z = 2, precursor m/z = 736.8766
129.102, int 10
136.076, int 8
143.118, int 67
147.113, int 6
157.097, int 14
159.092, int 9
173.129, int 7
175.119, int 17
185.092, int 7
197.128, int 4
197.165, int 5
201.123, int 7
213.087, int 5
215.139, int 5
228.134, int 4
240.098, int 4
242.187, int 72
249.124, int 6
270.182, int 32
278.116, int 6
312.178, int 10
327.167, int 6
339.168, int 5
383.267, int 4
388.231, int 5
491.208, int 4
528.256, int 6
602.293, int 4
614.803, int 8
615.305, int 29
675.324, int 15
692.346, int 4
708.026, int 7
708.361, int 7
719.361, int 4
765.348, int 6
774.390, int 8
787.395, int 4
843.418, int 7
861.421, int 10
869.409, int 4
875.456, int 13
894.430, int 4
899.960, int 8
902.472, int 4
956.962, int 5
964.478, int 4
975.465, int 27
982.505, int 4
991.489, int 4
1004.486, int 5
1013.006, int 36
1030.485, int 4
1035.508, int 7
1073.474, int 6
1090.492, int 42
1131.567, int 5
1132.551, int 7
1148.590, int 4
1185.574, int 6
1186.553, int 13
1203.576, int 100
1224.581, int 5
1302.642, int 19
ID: [Carbamidomethyl]-IVLDNSVFSEHR
How sure: 75%
Other candidates: none of these, 25%
Measured neutral mass: 1471.739 Da
Ions assigned: a1 143.118, y1 175.119, a2 242.187, b2 270.182, y2 312.178, b3 383.267, y4 528.256, y10^2 602.293, y5 675.324, y6 774.390, y7-H2O 843.418, y7 861.421, y8 975.465, y9-NH3 1073.474, y9 1090.492, y10-H2O 1185.574, y10-NH3 1186.553, y10 1203.576, y11 1302.642

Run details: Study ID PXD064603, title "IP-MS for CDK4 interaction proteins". Sampled organism(s): Homo sapiens. The sample: strain: HEK-293T; material: cells; genotype: Flag-CDK4 overexpression; treatment: anti-Flag immunoprecipitation; time: 48 h after transfection; extract: Flag M2-agarose pull-down, SDS-PAGE. Digestion was done with trypsin. Data were collected with HCD fragmentation on Orbitrap Fusion Lumos.